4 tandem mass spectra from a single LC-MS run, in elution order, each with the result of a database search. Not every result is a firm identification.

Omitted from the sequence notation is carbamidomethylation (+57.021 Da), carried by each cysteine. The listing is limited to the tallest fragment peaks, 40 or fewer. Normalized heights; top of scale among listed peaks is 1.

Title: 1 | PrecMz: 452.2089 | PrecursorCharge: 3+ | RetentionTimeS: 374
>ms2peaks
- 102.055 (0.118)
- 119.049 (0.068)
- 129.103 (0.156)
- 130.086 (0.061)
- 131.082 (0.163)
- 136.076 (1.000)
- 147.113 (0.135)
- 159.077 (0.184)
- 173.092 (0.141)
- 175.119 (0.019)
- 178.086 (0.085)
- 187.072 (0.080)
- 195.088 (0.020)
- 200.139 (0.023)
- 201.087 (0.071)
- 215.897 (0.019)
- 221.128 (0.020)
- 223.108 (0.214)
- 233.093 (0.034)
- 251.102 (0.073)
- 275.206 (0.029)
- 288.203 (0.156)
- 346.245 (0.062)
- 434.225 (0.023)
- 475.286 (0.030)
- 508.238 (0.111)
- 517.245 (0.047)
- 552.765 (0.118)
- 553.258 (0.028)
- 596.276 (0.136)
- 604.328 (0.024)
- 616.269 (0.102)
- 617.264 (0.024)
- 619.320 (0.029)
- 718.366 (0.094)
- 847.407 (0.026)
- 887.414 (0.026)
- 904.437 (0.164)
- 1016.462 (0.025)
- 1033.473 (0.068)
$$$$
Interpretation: unassigned

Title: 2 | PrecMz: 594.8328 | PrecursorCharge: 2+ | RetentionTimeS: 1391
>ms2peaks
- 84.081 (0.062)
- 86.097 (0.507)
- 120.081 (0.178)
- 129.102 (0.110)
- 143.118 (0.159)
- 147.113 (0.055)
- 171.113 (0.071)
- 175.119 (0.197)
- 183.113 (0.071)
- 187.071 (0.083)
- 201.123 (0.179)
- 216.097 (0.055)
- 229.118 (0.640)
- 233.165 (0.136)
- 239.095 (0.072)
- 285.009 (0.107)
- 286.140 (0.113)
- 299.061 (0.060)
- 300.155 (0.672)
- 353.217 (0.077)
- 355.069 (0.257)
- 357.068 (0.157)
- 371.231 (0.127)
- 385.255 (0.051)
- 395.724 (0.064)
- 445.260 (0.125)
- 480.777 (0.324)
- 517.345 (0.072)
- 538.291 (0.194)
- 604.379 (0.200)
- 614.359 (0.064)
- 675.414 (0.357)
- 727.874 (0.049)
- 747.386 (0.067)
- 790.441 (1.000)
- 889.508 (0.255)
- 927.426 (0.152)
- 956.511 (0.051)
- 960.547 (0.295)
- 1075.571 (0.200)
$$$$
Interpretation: IDAVDASTVK[+14.0157]R
How sure: 85%
Also possible: something unlisted - 15%
Marked peaks: 86.097 -> imm(L/I), 143.118 -> internal AV-CO, 171.113 -> internal AV, 175.119 -> y1, 187.071 -> internal DA, 201.123 -> a2, 229.118 -> b2, 286.140 -> internal DAV, 300.155 -> b3, 395.724 -> y7(2+), 445.260 -> y8(2+), 480.777 -> y9(2+), 517.345 -> y4, 538.291 -> y10(2+), 604.379 -> y5, 675.414 -> y6, 790.441 -> y7, 889.508 -> y8, 960.547 -> y9, 1075.571 -> y10

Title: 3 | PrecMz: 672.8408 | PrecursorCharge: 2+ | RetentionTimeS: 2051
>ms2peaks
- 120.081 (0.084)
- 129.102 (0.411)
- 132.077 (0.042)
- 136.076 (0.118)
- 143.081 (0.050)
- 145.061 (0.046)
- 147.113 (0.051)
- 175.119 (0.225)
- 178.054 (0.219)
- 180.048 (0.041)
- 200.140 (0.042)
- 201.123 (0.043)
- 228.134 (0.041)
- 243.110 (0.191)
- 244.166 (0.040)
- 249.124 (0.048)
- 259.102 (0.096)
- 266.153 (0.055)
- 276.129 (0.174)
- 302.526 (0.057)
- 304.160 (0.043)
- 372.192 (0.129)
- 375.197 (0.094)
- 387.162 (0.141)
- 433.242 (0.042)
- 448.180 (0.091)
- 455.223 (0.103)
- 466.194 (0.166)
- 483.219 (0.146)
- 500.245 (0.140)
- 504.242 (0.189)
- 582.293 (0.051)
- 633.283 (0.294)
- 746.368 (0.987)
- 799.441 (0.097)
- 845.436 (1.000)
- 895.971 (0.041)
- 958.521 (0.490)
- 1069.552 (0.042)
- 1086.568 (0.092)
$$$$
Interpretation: none found

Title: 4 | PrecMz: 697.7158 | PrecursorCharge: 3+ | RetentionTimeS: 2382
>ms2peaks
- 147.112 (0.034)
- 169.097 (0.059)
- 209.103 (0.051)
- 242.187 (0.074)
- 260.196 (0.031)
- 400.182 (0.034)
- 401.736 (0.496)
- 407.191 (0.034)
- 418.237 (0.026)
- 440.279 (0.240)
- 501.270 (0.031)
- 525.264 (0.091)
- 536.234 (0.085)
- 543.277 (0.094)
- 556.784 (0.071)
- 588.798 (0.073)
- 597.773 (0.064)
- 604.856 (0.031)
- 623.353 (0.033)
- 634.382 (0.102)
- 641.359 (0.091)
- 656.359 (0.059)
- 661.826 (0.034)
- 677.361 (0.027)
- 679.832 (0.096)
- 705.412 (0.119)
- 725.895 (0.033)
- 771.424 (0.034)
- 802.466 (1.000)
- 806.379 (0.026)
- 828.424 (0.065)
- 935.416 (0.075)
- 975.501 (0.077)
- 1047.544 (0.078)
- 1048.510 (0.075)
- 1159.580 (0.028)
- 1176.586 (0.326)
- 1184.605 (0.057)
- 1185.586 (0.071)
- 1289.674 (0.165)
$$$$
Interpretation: unassigned

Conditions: The peptides come from proteins digested with trypsin. Run on Q Exactive HF.